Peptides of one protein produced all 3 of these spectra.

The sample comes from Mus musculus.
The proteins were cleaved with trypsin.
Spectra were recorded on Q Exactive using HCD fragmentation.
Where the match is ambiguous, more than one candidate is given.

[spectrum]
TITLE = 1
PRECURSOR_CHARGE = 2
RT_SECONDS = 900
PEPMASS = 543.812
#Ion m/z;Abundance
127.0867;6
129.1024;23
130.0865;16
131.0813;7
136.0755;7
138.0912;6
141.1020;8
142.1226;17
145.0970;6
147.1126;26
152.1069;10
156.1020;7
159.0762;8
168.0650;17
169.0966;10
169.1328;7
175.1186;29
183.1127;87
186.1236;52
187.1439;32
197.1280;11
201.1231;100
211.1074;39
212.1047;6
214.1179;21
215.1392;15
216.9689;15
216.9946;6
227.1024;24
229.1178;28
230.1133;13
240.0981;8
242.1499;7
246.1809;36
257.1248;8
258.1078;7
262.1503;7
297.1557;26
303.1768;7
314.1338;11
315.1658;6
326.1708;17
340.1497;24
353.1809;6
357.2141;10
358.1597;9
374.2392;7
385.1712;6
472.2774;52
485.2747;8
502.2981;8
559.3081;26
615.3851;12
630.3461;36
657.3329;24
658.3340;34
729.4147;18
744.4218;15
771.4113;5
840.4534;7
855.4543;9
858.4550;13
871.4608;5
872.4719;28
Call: LTQELQQVK
Chance of being right: 0.99
Not ruled out: -
Peak labels: y1 = 147.1126, y2 = 246.1809, y3 = 374.2392, y4 = 502.2981, y5 = 615.3851, y6 = 744.4218, b2 = 215.1392, y1-H2O = 129.1024, y1-NH3 = 130.0865, y3-NH3 = 357.2141, y4-NH3 = 485.2747, y7-NH3 = 855.4543, b2-H2O = 197.1280, b3-NH3 = 326.1708, a2 = 187.1439
Likely also present: EVEVASPEVK, 2+, precursor 543.79. Ions: b2 = 229.1178, b3 = 358.1597, y4 = 472.2774, y5 = 559.3081, y6 = 630.3461, y7 = 729.4147, y8 = 858.4550

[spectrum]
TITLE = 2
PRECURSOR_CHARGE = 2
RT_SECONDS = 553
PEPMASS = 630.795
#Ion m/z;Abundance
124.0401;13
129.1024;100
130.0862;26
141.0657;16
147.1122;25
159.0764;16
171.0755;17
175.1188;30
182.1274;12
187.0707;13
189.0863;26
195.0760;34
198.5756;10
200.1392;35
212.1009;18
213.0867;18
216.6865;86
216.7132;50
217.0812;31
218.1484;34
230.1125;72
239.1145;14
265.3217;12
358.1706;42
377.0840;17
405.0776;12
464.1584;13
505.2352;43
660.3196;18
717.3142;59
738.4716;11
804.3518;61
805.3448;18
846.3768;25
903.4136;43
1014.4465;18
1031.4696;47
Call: TQQVSPDSNER
Chance of being right: 0.99
Not ruled out: -
Peak labels: y1 = 175.1188, y4 = 505.2352, y6 = 717.3142, y7 = 804.3518, y8 = 903.4136, y9 = 1031.4696, b2 = 230.1125, b3 = 358.1706, y9-NH3 = 1014.4465, b2-H2O = 212.1009, b2-NH3 = 213.0867

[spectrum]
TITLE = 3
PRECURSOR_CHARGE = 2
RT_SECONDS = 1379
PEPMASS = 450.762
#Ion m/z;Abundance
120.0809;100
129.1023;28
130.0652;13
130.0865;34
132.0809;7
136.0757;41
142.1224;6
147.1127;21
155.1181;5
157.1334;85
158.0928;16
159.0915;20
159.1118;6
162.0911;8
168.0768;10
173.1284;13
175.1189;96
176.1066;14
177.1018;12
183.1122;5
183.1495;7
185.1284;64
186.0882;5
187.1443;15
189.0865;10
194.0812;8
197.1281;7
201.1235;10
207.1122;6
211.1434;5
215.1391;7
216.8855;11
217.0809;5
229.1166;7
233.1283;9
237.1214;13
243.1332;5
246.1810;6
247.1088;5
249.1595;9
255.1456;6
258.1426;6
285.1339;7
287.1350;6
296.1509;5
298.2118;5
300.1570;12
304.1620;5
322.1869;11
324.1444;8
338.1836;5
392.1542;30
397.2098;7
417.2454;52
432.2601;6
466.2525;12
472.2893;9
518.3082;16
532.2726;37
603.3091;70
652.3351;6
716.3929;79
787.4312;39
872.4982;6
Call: LALADLER
Chance of being right: 0.99
Not ruled out: -
Peak labels: y1 = 175.1189, y2 = 304.1620, y3 = 417.2454, y4 = 532.2726, y5 = 603.3091, y6 = 716.3929, y7 = 787.4312, b2 = 185.1284, b3 = 298.2118, y1-NH3 = 158.0928, y2-NH3 = 287.1350, a2 = 157.1334, int(DL-CO) = 201.1235, int(LE-CO) = 215.1391, int(DL) = 229.1166, int(LE) = 243.1332, int(LAD) = 300.1570

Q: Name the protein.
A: LEK1 (Cenpf, Q155P7).